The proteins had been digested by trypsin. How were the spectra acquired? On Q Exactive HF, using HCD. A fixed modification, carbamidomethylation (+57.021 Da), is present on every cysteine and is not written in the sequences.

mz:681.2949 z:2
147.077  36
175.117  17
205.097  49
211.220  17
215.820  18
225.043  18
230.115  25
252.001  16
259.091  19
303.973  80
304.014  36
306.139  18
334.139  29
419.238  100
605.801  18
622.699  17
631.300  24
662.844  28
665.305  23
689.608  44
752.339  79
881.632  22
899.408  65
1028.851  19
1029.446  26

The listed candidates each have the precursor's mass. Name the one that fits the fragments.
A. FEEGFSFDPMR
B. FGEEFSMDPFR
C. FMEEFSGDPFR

Answer B: FGEEFSMDPFR. Matched fragment ions of the b and y series: 4 for A, 7 for B and 2 for C.

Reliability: 99%
Peaks accounted for: 175.117 (y1+), 419.238 (y3+), 665.305 (y5+), 752.339 (y6+), 899.408 (y7+), 205.097 (b2+), 334.139 (b3+), 306.139 (a3+), 259.091 (int(EE))